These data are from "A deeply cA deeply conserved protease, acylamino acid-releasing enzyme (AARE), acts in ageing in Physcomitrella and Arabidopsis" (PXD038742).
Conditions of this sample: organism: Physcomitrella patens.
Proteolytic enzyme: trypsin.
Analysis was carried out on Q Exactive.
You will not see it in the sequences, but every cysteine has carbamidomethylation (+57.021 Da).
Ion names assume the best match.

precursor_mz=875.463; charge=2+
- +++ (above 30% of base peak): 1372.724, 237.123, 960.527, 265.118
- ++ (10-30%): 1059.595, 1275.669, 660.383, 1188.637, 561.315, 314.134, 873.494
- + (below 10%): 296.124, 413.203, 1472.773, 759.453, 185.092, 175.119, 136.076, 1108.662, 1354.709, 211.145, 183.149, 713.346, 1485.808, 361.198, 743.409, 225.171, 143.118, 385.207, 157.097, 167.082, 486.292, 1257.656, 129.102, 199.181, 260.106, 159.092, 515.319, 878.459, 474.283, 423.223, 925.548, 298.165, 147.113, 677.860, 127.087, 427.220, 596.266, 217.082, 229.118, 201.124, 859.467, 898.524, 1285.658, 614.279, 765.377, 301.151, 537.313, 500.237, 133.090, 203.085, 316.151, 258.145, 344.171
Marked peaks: y1 +R at 175.119, y2 +W at 361.198, y3 +L at 474.283, y4 +S at 561.315, y5 +V at 660.383, y6 +V at 759.453, y7 +N at 873.494, y8 +S at 960.527, y9 +V at 1059.595, y10 +E at 1188.637, y11 +S at 1275.669, y12 +P at 1372.724, y13 +L at 1485.808, y13²⁺ at 743.409, b2 +TY at 265.118, y2-NH3 at 344.171, y11-H2O at 1257.656, y12-H2O at 1354.709, y12-H2O²⁺ at 677.860, a2 at 237.123, internal-PS-CO at 157.097, internal-PS-H2O at 167.082, internal-LP-CO at 183.149, internal-PS at 185.092, internal-SL at 201.124, internal-LP at 211.145, internal-SE at 217.082, internal-EV at 229.118, internal-PSE-H2O at 296.124, internal-VSN at 301.151, internal-PSE at 314.134, internal-SEV at 316.151, internal-PSEV at 413.203, internal-LPSE at 427.220, internal-PSEVS at 500.237, internal-PSEVSN at 614.279, immonium Y at 136.076, immonium W at 159.092
Top candidate: TYLPSEVSNVVSLWR
Estimated probability: 99%
Other possibilities: none
Modifications: none
Elemental formula: C80H124N20O24
Theoretical neutral mass: 1748.9097 Da
Explained intensity: 85%
Protein match: Coatomer subunit beta' (LOC112291823, A0A2K1JGV2)
Protein positions: 792-806
Measured neutral mass: 1748.911 Da
Residues the ladder does not order: T1-Y2